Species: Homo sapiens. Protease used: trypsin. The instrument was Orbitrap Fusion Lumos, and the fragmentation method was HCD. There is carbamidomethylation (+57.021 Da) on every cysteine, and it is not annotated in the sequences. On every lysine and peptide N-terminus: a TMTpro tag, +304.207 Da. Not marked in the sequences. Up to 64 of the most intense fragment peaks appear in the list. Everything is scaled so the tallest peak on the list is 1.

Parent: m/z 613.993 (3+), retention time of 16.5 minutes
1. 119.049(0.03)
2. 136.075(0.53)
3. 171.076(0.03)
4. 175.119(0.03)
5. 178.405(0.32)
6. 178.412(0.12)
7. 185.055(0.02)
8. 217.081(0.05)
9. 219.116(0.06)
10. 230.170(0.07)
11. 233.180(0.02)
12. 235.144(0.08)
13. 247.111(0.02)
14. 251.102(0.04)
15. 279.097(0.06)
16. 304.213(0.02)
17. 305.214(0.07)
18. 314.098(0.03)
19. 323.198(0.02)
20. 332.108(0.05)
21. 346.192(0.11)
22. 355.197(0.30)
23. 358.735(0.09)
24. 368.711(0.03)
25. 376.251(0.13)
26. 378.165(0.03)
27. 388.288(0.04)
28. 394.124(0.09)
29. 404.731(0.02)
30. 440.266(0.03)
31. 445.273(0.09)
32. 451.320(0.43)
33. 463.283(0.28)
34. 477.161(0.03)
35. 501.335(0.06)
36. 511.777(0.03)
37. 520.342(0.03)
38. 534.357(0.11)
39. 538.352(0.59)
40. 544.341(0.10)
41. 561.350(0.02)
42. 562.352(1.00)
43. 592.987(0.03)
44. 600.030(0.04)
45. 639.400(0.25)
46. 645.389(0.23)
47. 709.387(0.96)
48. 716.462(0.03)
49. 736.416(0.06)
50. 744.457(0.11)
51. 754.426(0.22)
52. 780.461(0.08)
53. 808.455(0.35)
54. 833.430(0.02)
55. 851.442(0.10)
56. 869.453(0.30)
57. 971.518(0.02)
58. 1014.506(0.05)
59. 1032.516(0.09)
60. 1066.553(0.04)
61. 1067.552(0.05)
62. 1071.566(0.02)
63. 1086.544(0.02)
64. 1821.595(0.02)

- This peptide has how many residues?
  The peptide is 11 residues long.

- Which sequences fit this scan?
  * ASVM(+15.99)VYDDTSK, probability 99%

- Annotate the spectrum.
  - 136.075: imm(Y)
- 217.081: DT internal
- 219.116: VM(+15.99)-CO internal
- 247.111: VM(+15.99) internal
- 251.102: YD-CO internal
- 279.097: YD internal
- 305.214: tag ion
- 314.098: DDT-H2O internal
- 332.108: DDT internal
- 368.711: y4-H2O++
- 376.251: b1+
- 378.165: VYD internal
- 394.124: YDD internal
- 445.273: b2-H2O+
- 451.320: y1+
- 463.283: b2+
- 520.342: y2-H2O+
- 534.357: a3+
- 538.352: y2+
- 544.341: b3-H2O+
- 562.352: b3+
- 639.400: y3+
- 645.389: b4-CH4SO+
- 709.387: b4+
- 736.416: y4-H2O+
- 744.457: b5-CH4SO+
- 754.426: y4+
- 780.461: a5+
- 808.455: b5+
- 851.442: y5-H2O+
- 869.453: y5+
- 971.518: b6+
- 1014.506: y6-H2O+
- 1032.516: y6+
- 1086.544: b7+